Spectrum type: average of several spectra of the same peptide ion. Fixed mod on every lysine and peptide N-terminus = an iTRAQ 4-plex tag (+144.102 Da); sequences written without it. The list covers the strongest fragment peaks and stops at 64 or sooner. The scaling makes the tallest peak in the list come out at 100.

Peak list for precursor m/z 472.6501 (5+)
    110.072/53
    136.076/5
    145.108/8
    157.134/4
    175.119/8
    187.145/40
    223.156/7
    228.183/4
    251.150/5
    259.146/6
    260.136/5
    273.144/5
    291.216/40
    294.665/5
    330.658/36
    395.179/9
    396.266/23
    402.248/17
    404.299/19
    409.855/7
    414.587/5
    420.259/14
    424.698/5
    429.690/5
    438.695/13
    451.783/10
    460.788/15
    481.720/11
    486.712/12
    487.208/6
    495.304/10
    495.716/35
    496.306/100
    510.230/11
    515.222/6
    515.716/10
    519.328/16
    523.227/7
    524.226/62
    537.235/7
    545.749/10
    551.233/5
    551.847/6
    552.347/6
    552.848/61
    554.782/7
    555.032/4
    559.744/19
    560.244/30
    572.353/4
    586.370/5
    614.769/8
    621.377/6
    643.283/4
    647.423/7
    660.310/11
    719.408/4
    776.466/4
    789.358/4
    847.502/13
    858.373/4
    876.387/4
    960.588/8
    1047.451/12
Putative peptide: DREDESNGAHLAEKVEK [0.99]
Calculated monoisotopic mass: 2358.2141 Da
Share of listed intensity explained: 72%
Cleavages seen: 15 of 16
Marked peaks: y6 2+ at 496.31, b8 2+ at 524.23, y7 2+ at 552.85, H immonium at 110.07, y1 at 291.22, b4 2+ at 330.66, b7 2+ at 495.72, y4 2+ at 396.27, b9 2+ at 559.74, y2-H2O at 402.25, y3 at 519.33, y5 2+ at 460.79, y2 at 420.26, b6 2+ at 438.70, b7-H2O 2+ at 486.71, b8 at 1047.45, b4 at 660.31, b8-NH3 2+ at 515.72, y5-H2O 2+ at 451.78, b5 2+ at 395.18, whole tag at 145.11, int HL-CO at 223.16, b7-NH3 2+ at 487.21, b8-H2O 2+ at 515.22, y8 2+ at 621.38, b1 at 260.14, b6-H2O 2+ at 429.69, int LAEK at 586.37, y8 3+ at 414.59, int HL at 251.15, b9-NH3 2+ at 551.23, b3 2+ at 273.14, b6 at 876.39, b5 at 789.36, int AEKV at 572.35, b6-H2O at 858.37, b4-NH3 at 643.28

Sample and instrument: Taxonomy: Plasmodium falciparum. Which fragmentation method? HCD.